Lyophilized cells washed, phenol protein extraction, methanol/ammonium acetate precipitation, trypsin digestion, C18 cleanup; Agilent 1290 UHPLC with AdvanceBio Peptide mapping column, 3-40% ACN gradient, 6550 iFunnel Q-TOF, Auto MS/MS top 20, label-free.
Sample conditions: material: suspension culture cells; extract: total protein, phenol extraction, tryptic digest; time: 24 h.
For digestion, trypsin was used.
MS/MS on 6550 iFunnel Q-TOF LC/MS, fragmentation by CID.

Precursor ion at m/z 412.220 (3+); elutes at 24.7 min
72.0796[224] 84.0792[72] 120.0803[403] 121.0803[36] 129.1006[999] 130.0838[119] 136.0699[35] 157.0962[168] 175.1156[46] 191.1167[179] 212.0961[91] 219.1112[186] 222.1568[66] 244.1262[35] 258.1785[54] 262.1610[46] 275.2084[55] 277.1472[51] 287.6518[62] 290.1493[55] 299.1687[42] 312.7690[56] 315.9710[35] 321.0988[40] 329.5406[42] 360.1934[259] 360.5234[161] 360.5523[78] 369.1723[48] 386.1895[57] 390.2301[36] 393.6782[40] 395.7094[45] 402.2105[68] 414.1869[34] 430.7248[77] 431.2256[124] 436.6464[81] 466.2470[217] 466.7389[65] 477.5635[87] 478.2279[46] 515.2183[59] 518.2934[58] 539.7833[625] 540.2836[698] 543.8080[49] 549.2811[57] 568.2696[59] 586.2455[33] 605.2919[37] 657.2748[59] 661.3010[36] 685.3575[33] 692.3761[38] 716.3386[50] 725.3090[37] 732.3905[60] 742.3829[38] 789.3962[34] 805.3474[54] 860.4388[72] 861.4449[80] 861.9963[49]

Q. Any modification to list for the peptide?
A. No.

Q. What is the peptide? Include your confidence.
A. GVFAAGDVQDKK (confident)

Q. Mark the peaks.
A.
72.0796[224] [Imm-V] 84.0792[72] [Imm-K-NH3] 120.0803[403] [Imm-F] 121.0803[36] [unknown] 129.1006[999] [a2] 130.0838[119] [y1-NH3] 136.0699[35] [unknown] 157.0962[168] [b2] 175.1156[46] [unknown] 191.1167[179] [internal-FA-CO] 212.0961[91] [unknown] 219.1112[186] [internal-FA] 222.1568[66] [unknown] 244.1262[35] [internal-DK] 258.1785[54] [y2-NH3] 262.1610[46] [unknown] 275.2084[55] [y2] 277.1472[51] [unknown] 287.6518[62] [unknown] 290.1493[55] [internal-FAA] 299.1687[42] [unknown] 312.7690[56] [unknown] 315.9710[35] [unknown] 321.0988[40] [unknown] 329.5406[42] [unknown] 360.1934[259] [unknown] 360.5234[161] [unknown] 360.5523[78] [unknown] 369.1723[48] [unknown] 386.1895[57] [unknown] 390.2301[36] [y3] 393.6782[40] [unknown] 395.7094[45] [unknown] 402.2105[68] [unknown] 414.1869[34] [unknown] 430.7248[77] [y8 2+] 431.2256[124] [unknown] 436.6464[81] [unknown] 466.2470[217] [y9 2+] 466.7389[65] [unknown] 477.5635[87] [unknown] 478.2279[46] [unknown] 515.2183[59] [unknown] 518.2934[58] [y4] 539.7833[625] [y10 2+] 540.2836[698] [y10 2+ isotope] 543.8080[49] [unknown] 549.2811[57] [unknown] 568.2696[59] [unknown] 586.2455[33] [unknown] 605.2919[37] [unknown] 657.2748[59] [unknown] 661.3010[36] [unknown] 685.3575[33] [unknown] 692.3761[38] [unknown] 716.3386[50] [unknown] 725.3090[37] [unknown] 732.3905[60] [y6] 742.3829[38] [unknown] 789.3962[34] [y7] 805.3474[54] [unknown] 860.4388[72] [y8] 861.4449[80] [y8 isotope] 861.9963[49] [unknown]

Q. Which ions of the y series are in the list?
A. y2, y3, y4, y6, y7, y8, y9 and y10.

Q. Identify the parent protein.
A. Thioredoxin reductase 2 (L484_007054, W9RKP0, Morus notabilis), residues 328 to 339.

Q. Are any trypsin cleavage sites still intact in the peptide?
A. Yes, 1; the enzyme did not cut after K11.